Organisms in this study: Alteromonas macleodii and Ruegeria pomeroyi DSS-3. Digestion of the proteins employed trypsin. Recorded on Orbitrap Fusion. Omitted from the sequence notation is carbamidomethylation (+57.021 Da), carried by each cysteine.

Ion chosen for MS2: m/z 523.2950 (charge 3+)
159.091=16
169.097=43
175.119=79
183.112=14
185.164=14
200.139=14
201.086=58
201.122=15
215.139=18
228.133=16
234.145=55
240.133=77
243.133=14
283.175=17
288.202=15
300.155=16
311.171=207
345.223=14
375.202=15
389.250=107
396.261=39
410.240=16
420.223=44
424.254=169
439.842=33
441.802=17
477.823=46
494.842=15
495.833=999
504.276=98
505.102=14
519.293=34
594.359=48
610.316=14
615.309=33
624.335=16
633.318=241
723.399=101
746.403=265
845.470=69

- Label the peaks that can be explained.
  175.119 (y1); 288.202 (y2); 389.250 (y3); 504.276 (y4); 633.318 (y5); 746.403 (y6); 845.470 (y7); 169.097 (b2); 240.133 (b3); 311.171 (b4); 424.254 (b5); 594.359 (b7); 723.399 (b8); 615.309 (y5-H2O); 283.175 (a4); 396.261 (a5); 201.086 (int AE); 215.139 (int TI); 243.133 (int LE); 300.155 (int VAE)

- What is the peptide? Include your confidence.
  * PAAAIVAEVLEDTIR | 0.99